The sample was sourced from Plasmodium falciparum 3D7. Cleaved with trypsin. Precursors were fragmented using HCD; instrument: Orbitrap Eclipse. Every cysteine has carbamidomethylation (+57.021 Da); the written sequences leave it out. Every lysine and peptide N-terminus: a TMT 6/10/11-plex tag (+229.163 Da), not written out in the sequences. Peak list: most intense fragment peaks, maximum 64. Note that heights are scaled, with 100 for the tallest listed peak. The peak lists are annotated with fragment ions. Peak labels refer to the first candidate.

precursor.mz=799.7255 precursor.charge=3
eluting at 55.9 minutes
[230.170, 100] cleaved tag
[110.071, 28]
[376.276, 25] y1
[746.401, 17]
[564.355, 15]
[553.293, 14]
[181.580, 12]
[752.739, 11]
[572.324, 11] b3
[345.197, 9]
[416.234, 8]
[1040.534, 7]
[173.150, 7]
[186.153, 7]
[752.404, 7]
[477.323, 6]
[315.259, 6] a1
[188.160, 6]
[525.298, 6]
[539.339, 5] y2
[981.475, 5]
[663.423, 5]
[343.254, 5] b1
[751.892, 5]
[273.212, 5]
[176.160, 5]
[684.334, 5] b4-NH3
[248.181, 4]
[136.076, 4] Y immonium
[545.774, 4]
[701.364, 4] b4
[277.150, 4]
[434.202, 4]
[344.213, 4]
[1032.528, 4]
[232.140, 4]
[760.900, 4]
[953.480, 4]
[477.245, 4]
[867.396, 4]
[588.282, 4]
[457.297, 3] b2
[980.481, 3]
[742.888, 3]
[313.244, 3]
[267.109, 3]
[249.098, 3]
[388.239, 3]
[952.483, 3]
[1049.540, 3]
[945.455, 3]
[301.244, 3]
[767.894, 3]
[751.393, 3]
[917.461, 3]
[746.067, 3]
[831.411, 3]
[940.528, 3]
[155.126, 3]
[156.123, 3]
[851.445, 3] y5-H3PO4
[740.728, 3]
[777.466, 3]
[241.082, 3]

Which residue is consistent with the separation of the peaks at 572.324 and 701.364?
A residue mass of 129.043, that of glutamate (E), matches the observed gap of 129.040.

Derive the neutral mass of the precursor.
Evaluating 3 × (m/z − 1.00728) gives 2396.155 Da.

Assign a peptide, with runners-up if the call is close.
LNDEENM(ox)KS(ph)NEYK
Assignment confidence: 99%